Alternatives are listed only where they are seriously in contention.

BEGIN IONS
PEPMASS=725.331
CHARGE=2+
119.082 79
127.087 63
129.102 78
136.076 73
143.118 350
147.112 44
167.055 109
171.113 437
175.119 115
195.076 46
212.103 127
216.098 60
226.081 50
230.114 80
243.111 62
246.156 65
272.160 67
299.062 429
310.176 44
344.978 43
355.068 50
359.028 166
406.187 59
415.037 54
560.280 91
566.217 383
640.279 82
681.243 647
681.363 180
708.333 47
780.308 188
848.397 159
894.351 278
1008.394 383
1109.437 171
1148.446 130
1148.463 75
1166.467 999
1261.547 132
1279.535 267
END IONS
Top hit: AVIGTNNVDC[+57.0215]C[+57.0215]AR
P(correct): 0.99
Mods: carbamidomethylation on C10 and carbamidomethylation on C11
Chemical formula: C56H96N20O21S2
Theoretical neutral mass: 1448.6500 Da
Bond coverage: 11 of 12
Measured neutral mass: 1448.647 Da
Peak labels: y10 1166.467, y5 681.243, b2 171.113, y4 566.217, y8 1008.394, a2 143.118, y7 894.351, y6 780.308, y9 1109.437, y11-H2O 1261.547, y1 175.119, y11^2 640.279, y10-H2O 1148.463, IGT internal 272.160, y2 246.156, TN internal 216.098, y3 406.187

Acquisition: The sample is from Enterobacter cloacae. Cleavage enzyme: trypsin. Measurements were performed with Q Exactive Plus as the instrument. Where isotope peaks gave a fragment's charge, it was converted to its singly charged m/z.